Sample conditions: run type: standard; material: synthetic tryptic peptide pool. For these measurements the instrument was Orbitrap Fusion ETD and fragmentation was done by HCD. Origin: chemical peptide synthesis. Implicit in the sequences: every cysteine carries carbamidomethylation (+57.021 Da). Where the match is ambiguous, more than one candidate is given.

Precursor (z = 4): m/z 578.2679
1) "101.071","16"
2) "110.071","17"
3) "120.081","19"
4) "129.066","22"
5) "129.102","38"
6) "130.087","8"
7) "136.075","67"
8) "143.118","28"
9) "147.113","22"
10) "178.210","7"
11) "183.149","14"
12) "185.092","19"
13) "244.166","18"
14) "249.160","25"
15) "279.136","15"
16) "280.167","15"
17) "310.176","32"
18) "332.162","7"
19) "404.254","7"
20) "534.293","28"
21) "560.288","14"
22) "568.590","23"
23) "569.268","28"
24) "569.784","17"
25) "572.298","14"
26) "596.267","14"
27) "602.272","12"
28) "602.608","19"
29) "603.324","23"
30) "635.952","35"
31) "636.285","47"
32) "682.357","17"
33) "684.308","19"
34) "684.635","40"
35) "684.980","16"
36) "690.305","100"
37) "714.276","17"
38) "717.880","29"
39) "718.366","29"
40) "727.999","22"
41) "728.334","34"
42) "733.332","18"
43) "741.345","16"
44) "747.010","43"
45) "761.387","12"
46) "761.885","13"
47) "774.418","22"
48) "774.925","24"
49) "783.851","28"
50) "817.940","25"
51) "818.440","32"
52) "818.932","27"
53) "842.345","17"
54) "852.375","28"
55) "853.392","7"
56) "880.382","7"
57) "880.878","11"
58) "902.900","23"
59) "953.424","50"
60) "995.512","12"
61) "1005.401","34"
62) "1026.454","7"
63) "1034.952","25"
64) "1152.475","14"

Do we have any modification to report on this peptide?
No, none to report.

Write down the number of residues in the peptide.
19 amino acid residues.

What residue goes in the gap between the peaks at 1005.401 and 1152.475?
With a residue mass of 147.068, phenylalanine (F) matches the gap of 147.074.

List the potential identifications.
AGLYTTHTGQKFYQCDEYK
Probability correct: 99%
Runners-up: n/a

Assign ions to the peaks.
147.113,y1
310.176,y2
714.276,y5
842.345,y6
1005.401,y7
1152.475,y8
733.332,y11^2+
783.851,y12^2+
852.375,y13^2+
568.590,y13^3+
902.900,y14^2+
602.272,y14^3+
953.424,y15^2+
635.952,y15^3+
1034.952,y16^2+
690.305,y16^3+
727.999,y17^3+
747.010,y18^3+
129.066,b2
129.102,y1-H2O
130.087,y1-NH3
1026.454,y16-NH3^2+
101.071,a2
110.071,H immonium
120.081,F immonium
136.075,Y immonium
602.608,y14^3+ isotope
636.285,y15^3+ isotope
728.334,y17^3+ isotope